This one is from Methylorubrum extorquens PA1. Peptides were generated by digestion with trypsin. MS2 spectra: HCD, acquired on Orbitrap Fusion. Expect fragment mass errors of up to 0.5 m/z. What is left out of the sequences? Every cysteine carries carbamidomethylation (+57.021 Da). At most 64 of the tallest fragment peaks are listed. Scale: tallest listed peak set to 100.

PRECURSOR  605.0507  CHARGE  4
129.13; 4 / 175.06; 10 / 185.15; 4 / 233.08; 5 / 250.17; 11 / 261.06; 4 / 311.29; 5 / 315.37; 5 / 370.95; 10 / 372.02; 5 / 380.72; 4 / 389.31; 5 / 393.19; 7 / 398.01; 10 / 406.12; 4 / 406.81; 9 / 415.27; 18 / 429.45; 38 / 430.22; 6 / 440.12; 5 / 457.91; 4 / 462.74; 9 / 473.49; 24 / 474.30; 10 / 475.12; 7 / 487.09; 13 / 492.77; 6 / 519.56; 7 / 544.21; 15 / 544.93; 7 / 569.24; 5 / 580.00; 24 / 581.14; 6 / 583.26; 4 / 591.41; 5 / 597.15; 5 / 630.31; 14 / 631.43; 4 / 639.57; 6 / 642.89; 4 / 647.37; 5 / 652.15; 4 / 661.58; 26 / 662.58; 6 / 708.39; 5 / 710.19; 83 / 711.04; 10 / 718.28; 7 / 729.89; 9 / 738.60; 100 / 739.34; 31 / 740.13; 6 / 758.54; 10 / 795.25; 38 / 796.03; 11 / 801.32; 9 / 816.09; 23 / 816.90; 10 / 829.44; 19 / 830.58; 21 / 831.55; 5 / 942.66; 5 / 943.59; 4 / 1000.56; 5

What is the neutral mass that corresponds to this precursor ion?
First m/z − 1.00728, then × 4: 2416.174 Da.

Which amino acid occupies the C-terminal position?
Arginine (R).

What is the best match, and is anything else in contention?
1) TRQEDQALGPYADDLRDQGIR, 99%

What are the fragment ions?
y1+ 175.06; b7++ 415.27; y7++ 429.45; y4+ 473.49; y4+ M+1 474.30; y10++ 580.00; b5+ 630.31; b5+ M+1 631.43; y11++ 661.58; y12++ 710.19; y13++ 738.60; b6+ 758.54; y14++ 795.25; b7+ 829.44; y15++ 830.58; b8+ 942.66

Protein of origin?
DUF883 family protein (KEC54_08950, A0AAX3WJ93), residues 185 to 205; it is shared, with other genes numbering 2.

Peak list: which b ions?
b5, b6, b7 and b8.

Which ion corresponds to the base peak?
m/z: 738.60 | Ion: y13++ | Description: the last 13 residues (GPYADDLRDQGIR), charge 2+